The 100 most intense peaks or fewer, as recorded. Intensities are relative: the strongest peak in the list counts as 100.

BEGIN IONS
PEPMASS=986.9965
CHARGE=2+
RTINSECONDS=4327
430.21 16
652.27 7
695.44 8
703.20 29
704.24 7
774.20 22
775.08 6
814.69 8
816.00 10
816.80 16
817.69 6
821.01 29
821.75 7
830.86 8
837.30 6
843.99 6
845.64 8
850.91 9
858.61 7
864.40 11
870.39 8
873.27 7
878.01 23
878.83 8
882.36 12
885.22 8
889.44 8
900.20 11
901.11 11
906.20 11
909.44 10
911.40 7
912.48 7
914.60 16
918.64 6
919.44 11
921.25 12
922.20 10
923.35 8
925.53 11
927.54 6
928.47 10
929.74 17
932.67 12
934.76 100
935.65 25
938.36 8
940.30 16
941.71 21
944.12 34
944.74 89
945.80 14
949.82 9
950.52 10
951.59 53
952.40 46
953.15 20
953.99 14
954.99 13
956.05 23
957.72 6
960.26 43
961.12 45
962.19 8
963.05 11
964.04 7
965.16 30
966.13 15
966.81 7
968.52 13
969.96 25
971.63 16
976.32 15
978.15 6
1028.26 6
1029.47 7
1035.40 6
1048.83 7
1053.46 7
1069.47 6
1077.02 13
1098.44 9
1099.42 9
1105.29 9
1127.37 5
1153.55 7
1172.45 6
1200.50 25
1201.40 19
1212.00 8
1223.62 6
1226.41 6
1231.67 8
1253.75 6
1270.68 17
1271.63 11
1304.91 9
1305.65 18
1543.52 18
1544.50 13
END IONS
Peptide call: [+57.0215]-C[+57.0215]DRVDQLTAQLADLAAR
Reliability: 30%
Other possibilities: C[+57.0215]D[+57.0215]RVDQLTAQLADLAAR (confidence 5%); other (confidence 65%)
The site of the modification is ambiguous.
Neutral mass: 1971.978 Da
What each peak is, taking the likeliest candidate: 430.21: y4, 703.20: b5, 704.24: b5 isotope, 821.01: y15^2, 911.40: y9-17, 928.47: y9, 944.12: b7, 978.15: precursor-18^2, 1028.26: b8-17, 1029.47: y10, 1098.44: b9-18, 1226.41: b10-18, 1253.75: y12-17, 1270.68: y12, 1271.63: y12 isotope, 1543.52: b13, 1544.50: b13 isotope

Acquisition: Digestion protease: trypsin. Fragmentation method: CID. Low-resolution MS/MS; allow 0.5 m/z on fragment masses.